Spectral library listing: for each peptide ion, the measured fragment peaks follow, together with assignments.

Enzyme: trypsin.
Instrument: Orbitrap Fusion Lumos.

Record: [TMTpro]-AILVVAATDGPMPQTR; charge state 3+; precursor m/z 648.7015
[
226.12 <436> = PQ internal
226.82 <2170>
226.83 <327>
230.17 <630>
271.18 <366>
301.71 <502>
305.21 <804> = cleaved tag
351.25 <1882>
376.25 <976> = b1+
387.72 <349>
390.30 <435>
400.78 <2518>
418.24 <340>
418.30 <841>
423.24 <318>
436.25 <348>
436.30 <997>
451.32 <1286>
484.25 <1045> = y4-NH3+
489.33 <2937> = b2+
501.28 <3678> = y4+
521.29 <388>
535.32 <262>
564.40 <391>
577.36 <338>
591.32 <284>
592.33 <583>
602.42 <7597> = b3+
605.39 <804>
627.02 <735>
627.35 <1474>
700.48 <550>
701.49 <10000> = b4+
720.46 <478>
729.37 <2626> = y6+
731.46 <469>
777.46 <1181>
786.39 <7202> = y7+
800.55 <1880> = b5+
859.46 <410>
859.96 <698>
861.46 <413>
862.47 <755>
863.47 <1182>
871.59 <781> = b6+
878.57 <702>
901.42 <1757> = y8+
906.50 <429>
942.63 <300> = b7+
993.54 <338>
1002.46 <1783> = y9+
1009.54 <444>
1010.54 <776>
1055.49 <794> = y10-H2O+
1065.57 <415>
1068.57 <771>
1073.50 <1217> = y10+
1136.60 <6725>
1138.60 <1942>
1139.62 <2370>
1140.75 <2649>
1141.62 <2108>
1142.62 <6961>
1557.77 <295>
]
Posterior probability: 0.99